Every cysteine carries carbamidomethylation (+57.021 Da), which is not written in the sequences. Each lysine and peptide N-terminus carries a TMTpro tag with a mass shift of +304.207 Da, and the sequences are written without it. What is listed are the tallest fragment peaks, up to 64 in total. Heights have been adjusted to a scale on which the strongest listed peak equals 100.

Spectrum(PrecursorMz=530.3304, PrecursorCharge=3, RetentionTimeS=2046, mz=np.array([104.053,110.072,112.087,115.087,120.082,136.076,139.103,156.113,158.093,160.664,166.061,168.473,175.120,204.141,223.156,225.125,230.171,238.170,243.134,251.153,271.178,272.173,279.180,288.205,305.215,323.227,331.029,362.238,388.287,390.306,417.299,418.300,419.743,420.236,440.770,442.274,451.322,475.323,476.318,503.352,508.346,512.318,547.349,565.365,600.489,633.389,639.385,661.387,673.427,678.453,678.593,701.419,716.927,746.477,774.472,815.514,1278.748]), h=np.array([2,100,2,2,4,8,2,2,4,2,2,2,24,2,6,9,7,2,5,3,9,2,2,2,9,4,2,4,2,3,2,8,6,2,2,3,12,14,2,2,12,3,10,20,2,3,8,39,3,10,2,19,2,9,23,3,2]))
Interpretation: IENIHIGGK (confidence 0.99)
Modified residues: only the fixed ones; Molecular formula: C59[13C]14H123N15[15N]4O19; Share of listed intensity explained: 60%; Species: Mus musculus
Ion assignments:
H immonium: 110.072
int. IH-CO: 223.156
int. IH: 251.153
tag ion: 305.215
a1: 390.306
b1: 418.300
y1: 451.322
y2: 508.346
b2: 547.349
y3: 565.365
a3: 633.389
b3: 661.387
y4: 678.453
a4: 746.477
b4: 774.472
y5: 815.514

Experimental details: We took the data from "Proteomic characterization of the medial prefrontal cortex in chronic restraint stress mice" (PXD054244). The origin of the sample is Mus musculus. Recorded for this sample: material: medial prefrontal cortex. The enzyme used for digestion was trypsin. Instrument used: Orbitrap Fusion Lumos.